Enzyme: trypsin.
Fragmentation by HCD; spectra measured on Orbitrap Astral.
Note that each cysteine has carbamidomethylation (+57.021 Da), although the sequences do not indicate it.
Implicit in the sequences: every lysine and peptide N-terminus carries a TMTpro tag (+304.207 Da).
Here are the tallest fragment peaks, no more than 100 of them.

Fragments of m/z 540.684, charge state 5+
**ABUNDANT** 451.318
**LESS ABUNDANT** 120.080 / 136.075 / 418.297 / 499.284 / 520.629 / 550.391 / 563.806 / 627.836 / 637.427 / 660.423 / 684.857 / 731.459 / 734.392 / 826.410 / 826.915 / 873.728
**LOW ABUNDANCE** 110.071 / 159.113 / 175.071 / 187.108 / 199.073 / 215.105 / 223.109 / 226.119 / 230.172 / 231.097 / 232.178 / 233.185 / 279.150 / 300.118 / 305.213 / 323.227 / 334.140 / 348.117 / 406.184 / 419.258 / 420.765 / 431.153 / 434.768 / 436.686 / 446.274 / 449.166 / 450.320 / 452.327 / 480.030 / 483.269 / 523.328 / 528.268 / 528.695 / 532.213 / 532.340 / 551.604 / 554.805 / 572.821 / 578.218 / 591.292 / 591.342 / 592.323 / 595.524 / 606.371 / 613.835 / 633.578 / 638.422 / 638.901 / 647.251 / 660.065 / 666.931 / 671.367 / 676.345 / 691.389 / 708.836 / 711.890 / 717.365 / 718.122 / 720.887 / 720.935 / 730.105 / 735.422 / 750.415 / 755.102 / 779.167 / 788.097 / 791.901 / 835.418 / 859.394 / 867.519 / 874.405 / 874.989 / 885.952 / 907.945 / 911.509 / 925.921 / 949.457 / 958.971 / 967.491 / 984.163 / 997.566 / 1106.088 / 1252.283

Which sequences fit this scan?
LLEAHEEQNVDSYTESVK - 0.99

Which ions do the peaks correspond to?
110.071 (imm H), 136.075 (imm Y), 159.113 (internal SV-CO), 187.108 (internal SV), 231.097 (internal TE), 305.213 (whole tag), 418.297 (b1), 434.768 (b5^2), 451.318 (y1), 499.284 (b6^2), 550.391 (y2), 554.805 (b7-H2O^2), 563.806 (b7^2), 627.836 (b8^2), 637.427 (y3), 660.423 (b3), 676.345 (b9-NH3^2), 684.857 (b9^2), 731.459 (b4), 734.392 (b10^2), 791.901 (b11^2), 826.410 (b12-H2O^2), 826.915 (b12-NH3^2), 835.418 (b12^2), 867.519 (y5), 907.945 (b13-H2O^2), 958.971 (b14-NH3^2), 967.491 (b14^2), 997.566 (b6)

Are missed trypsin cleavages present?
No site was missed.

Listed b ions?
b1, b3, b4, b5, b6, b7, b8, b9, b10, b11, b12 and b14.